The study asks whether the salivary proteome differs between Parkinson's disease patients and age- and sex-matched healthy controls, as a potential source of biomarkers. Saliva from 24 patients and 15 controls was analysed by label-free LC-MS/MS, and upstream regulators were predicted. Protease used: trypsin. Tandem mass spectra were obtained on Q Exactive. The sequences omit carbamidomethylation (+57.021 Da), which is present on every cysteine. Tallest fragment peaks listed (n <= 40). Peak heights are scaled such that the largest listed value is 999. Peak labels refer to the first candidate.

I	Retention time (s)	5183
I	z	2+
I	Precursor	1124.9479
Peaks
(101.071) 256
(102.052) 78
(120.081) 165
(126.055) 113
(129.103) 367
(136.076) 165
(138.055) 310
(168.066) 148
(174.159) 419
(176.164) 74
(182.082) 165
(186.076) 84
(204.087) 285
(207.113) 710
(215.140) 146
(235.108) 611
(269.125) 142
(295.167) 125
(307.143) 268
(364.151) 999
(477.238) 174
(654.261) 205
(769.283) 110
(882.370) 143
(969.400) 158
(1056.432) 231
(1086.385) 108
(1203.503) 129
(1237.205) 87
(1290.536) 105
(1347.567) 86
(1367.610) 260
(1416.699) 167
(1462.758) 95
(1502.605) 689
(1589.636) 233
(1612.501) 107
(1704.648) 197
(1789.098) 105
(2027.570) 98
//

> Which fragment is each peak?
* 307.14 = y2
* 654.26 = y5
* 769.28 = y6
* 882.37 = y7
* 969.40 = y8
* 1056.43 = y9
* 1203.50 = y10
* 1290.54 = y11
* 1502.61 = y13
* 1589.64 = y14
* 1704.65 = y15
* 129.10 = y1-H2O
* 269.13 = b3-H2O
* 101.07 = Q immonium
* 120.08 = F immonium

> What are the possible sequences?
- ASQEEDSPDSFSSLDSEMCK (near certain, 99%)

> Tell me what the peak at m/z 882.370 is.
That peak, m/z 882.370, is y7: the last 7 residues (LDSEMCK), charge 1+.

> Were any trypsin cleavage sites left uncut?
No missed sites.

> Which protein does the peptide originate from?
Serine protease inhibitor Kazal-type 5 (SPINK5, Q9NQ38), residues 975 to 994.